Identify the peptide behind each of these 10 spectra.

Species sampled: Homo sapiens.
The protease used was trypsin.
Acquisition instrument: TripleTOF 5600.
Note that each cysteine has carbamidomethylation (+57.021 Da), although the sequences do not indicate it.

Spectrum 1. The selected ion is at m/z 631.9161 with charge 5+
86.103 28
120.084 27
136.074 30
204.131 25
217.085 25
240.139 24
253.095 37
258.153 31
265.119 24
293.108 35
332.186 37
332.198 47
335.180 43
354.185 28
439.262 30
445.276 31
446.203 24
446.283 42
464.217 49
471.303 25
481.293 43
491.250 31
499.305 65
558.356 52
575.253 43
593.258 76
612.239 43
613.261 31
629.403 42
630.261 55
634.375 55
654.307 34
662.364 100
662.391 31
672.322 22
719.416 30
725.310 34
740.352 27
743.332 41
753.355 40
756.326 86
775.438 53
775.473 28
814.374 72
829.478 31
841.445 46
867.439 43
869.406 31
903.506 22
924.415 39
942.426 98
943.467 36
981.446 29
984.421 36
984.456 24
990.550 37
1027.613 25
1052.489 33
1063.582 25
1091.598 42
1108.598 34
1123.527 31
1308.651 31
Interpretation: ETFHDIAQVASEFPGAQHYVGGNAALIGQK (0.90)
Mass error: -1.0 ppm
Bonds covered: 8 of 29
Residues the ladder does not order: E1-D5, V9-A24, G28-K30
Peak annotations:
- 332.198: y3
- 445.276: y4
- 558.356: y5
- 629.403: y6
- 630.261: b5
- 743.332: b6
- 814.374: b7
- 942.426: b8
- 612.239: b5-H2O
- 924.415: b8-H2O
- 120.084: F immonium
- 136.074: Y immonium

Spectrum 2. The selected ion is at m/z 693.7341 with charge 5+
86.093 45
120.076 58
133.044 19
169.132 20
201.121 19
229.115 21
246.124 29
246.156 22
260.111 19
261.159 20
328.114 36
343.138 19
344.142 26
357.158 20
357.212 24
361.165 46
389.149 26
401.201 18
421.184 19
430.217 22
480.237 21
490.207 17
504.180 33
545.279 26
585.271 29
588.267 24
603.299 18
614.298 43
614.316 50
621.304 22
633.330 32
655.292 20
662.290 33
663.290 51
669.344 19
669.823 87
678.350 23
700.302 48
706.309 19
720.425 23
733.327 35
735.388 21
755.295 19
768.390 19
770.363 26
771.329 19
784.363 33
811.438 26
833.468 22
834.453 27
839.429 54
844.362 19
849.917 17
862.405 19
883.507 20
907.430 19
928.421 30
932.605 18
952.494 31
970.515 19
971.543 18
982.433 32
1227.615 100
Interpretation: FLCSLFAPVCLDDLDETIQPCHSLCVQVK (0.90)
Mass error: +1.6 ppm
Bonds covered: 11 of 28
Residues the ladder does not order: F1-L2, S4-L5, P8-L14, E16-Q19, P20-C21, S23-L24, C25-K29
Peak annotations:
- 633.330: y5
- 833.468: y7
- 970.515: y8
- 1227.615: y10
- 614.298: y10^2+
- 849.917: y14^2+
- 907.430: y15^2+
- 261.159: b2
- 421.184: b3
- 621.304: b5
- 768.390: b6
- 839.429: b7
- 357.212: y3-NH3
- 952.494: y8-H2O
- 669.823: y11-NH3^2+
- 490.207: b4-H2O
- 603.299: b5-H2O
- 344.142: LDD internal
- 357.158: PVC internal
- 389.149: CLD internal
- 585.271: PVCLD internal
- 755.295: PCHSLC internal
- 133.044: C(cam) immonium

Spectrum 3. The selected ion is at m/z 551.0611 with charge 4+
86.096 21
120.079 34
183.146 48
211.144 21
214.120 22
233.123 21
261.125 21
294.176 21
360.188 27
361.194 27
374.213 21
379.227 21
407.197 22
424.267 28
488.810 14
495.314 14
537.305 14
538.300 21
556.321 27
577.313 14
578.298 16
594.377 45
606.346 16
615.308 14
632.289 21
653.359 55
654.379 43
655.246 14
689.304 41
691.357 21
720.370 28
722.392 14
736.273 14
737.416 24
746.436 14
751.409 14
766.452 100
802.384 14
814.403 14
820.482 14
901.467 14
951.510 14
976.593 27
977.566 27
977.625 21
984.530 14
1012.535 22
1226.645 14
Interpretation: VNPILGPQMFQPILPYVFK (0.90)
Mass error: +1.6 ppm
Bonds covered: 6 of 18
Residues the ladder does not order: V1-N2, P3-Q11, P12-I13, Y16-V17, F18-K19
Peak annotations:
- 294.176: y2
- 556.321: y4
- 653.359: y5
- 766.452: y6
- 976.593: y8
- 214.120: b2
- 632.289: PQMFQ internal
- 86.096: L/I immonium
- 120.079: F immonium

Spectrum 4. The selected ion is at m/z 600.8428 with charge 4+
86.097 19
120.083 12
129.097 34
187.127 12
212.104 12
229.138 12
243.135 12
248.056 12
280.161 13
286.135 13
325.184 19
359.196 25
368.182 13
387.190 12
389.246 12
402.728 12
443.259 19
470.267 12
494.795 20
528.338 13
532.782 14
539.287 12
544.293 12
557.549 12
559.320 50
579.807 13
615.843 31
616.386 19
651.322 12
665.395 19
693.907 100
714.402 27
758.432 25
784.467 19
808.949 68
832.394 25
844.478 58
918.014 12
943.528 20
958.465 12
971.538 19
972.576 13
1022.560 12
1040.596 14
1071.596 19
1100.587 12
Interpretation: IKPNIFATEGVIEALCSLLRR (0.90)
Mass error: +2.6 ppm
Bonds covered: 10 of 20
Residues the ladder does not order: I1-I5, A14-L15, C16-R21
Peak annotations:
- 402.728: y6^2+
- 494.795: y8^2+
- 559.320: y9^2+
- 615.843: y10^2+
- 665.395: y11^2+
- 693.907: y12^2+
- 758.432: y13^2+
- 808.949: y14^2+
- 844.478: y15^2+
- 918.014: y16^2+
- 784.467: b7
- 443.259: b8^2+
- 1071.596: b10
- 971.538: y8-NH3
- 1100.587: y9-NH3
- 1022.560: y18-H2O^2+
- 212.104: PN internal
- 243.135: IE internal
- 387.190: TEGV internal
- 86.097: L/I immonium
- 120.083: F immonium

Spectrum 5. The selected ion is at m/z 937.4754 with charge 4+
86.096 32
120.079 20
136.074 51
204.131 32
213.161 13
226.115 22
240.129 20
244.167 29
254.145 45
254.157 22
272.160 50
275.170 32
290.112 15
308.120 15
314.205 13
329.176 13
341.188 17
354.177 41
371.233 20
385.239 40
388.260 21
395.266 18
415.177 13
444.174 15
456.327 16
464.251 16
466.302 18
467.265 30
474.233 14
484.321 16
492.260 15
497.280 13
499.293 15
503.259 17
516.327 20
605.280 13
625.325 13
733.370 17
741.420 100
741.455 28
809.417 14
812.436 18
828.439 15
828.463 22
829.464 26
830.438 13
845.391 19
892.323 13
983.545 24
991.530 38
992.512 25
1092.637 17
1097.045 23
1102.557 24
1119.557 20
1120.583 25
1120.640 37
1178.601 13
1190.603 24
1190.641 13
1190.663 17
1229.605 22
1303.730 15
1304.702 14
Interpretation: ASLLVSNQNGNMYTSSVYGSLASVLAQYSPQQLAGK (0.90)
Mass error: +2.8 ppm
Bonds covered: 12 of 35
Residues the ladder does not order: A1-L3, S6-M12, Y13-L25, P30-Q32, G35-K36
Peak annotations:
- 204.131: y2
- 275.170: y3
- 388.260: y4
- 741.420: y7
- 828.463: y8
- 991.530: y9
- 1119.557: y10
- 1190.603: y11
- 272.160: b3
- 385.239: b4
- 484.321: b5
- 1229.605: b12
- 371.233: y4-NH3
- 499.293: y5-NH3
- 1102.557: y10-NH3
- 254.145: b3-H2O
- 466.302: b5-H2O
- 244.167: a3
- 213.161: LV internal
- 314.205: SLL internal
- 354.177: PQQ internal
- 86.096: L/I immonium
- 136.074: Y immonium

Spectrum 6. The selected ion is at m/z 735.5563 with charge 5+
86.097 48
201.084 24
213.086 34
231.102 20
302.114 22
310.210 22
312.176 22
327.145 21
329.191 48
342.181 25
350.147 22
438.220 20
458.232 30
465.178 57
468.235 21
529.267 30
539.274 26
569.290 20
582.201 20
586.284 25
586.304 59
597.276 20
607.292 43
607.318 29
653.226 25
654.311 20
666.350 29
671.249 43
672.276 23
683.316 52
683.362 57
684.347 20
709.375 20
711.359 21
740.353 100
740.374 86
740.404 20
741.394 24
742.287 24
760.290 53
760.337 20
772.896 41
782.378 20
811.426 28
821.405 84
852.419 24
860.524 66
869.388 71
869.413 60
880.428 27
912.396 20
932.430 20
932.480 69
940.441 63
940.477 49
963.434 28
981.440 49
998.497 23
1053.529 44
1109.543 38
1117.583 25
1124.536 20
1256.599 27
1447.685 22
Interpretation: EEETEAAIGAPPTATEGPETKPVLMALAEGPGAEGPR (0.90)
Mass error: -10.3 ppm
Bonds covered: 10 of 36
Residues the ladder does not order: E1-A7, I8-A26, G35-R37
Peak annotations:
- 329.191: y3
- 458.232: y4
- 529.267: y5
- 586.304: y6
- 342.181: y7^2+
- 740.374: y8
- 869.413: y9
- 940.441: y10
- 1053.529: y11
- 760.290: b7
- 671.249: b6-H2O
- 742.287: b7-H2O
- 912.396: b9-H2O
- 231.102: a2
- 310.210: PVL internal
- 86.097: L/I immonium

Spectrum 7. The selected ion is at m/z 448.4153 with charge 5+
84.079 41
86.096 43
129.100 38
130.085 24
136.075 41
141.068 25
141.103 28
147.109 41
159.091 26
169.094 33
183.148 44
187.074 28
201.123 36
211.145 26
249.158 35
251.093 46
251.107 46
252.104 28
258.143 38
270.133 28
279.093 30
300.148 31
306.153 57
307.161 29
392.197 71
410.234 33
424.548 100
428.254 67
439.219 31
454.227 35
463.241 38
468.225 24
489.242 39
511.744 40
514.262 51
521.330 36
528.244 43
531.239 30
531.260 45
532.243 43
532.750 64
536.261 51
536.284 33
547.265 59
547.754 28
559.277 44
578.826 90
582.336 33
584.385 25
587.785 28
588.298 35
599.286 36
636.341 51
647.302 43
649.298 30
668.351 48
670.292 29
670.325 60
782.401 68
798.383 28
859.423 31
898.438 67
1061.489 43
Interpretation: KLGEMWNNTAADDKQPYEK (0.90)
Mass error: -1.0 ppm
Bonds covered: 7 of 18
Residues the ladder does not order: K1-E4, M5-N7, N8-A10, D13-Q15, Y17-K19
Peak annotations:
- 439.219: y3
- 536.261: y4
- 454.227: y7^2+
- 511.744: y8^2+
- 547.265: y9^2+
- 428.254: b4
- 859.423: b7
- 130.085: y1-NH3
- 258.143: y2-H2O
- 647.302: y5-NH3
- 141.103: b3-H2O^2+
- 410.234: b4-H2O
- 86.096: L/I immonium
- 136.075: Y immonium
- 159.091: W immonium

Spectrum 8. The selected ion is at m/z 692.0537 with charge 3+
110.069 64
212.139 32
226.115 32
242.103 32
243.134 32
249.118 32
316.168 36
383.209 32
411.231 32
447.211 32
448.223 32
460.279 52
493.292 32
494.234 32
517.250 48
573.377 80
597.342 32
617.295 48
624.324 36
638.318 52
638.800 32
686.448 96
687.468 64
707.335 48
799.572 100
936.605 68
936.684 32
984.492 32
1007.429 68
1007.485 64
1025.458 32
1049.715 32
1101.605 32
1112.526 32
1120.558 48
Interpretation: (pyro)-QNLHFTEATLHLLLTLAR (0.90)
Mass error: +1.0 ppm
Bonds covered: 6 of 17
Residues the ladder does not order: Q1-T9, T15-R18
Peak annotations:
- 460.279: y4
- 573.377: y5
- 686.448: y6
- 936.605: y8
- 1025.458: b9
- 638.318: b11^2+
- 1120.558: b10-H2O
- 110.069: H immonium

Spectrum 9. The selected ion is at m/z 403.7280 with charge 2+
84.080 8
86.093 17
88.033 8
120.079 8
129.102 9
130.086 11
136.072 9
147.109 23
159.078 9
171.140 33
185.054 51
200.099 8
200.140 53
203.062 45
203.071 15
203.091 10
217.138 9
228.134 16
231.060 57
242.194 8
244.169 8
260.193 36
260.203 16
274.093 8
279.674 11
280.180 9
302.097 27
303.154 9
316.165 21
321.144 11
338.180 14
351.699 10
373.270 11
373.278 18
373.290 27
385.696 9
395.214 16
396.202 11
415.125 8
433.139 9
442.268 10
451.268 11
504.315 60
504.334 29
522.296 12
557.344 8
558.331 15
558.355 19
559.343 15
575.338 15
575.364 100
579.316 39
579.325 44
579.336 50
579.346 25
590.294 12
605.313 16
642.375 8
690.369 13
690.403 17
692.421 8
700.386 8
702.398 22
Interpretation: NLGALYR (0.90)
Mass error: -4.0 ppm
Bonds covered: 5 of 6
Residues the ladder does not order: Y6-R7
Peak annotations:
- 338.180: y2
- 451.268: y3
- 522.296: y4
- 579.325: y5
- 692.421: y6
- 228.134: b2
- 200.140: a2
- 395.214: p-NH3^2+

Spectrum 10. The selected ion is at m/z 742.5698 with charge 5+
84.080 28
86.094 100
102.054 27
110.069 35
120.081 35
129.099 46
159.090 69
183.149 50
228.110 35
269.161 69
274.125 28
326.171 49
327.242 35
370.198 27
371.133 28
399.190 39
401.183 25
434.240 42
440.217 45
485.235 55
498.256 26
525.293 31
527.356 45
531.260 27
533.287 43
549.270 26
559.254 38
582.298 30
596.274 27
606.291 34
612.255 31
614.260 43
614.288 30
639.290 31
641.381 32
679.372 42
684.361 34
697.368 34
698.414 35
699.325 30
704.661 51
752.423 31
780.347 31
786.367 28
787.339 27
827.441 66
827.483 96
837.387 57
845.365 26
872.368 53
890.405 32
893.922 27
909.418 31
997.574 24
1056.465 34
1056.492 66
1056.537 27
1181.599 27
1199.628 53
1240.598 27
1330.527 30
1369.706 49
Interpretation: KVVSLNGELGDSWIVPLDNLTKDDLDEEEDTHL (0.90)
Mass error: +1.9 ppm
Bonds covered: 13 of 32
Residues the ladder does not order: K1-V3, S4-L5, N6-G7, E8-G10, D11-S12, W13-V15, P16-D18, N19-L20, T21-K22, D23-D26, D30-T31, H32-L33
Peak annotations:
- 269.161: y2
- 485.235: y4
- 614.288: y5
- 872.368: y7
- 1330.527: y11
- 780.347: y13^2+
- 596.274: y15^3+
- 1056.492: y18^2+
- 704.661: y18^3+
- 837.387: y21^3+
- 327.242: b3
- 527.356: b5
- 698.414: b7
- 997.574: b10
- 1199.628: b12
- 1181.599: b12-H2O
- 684.361: b13-H2O^2+
- 326.171: PLD internal
- 440.217: PLDN internal
- 84.080: K-NH3 immonium
- 86.094: L/I immonium
- 102.054: E immonium
- 110.069: H immonium
- 159.090: W immonium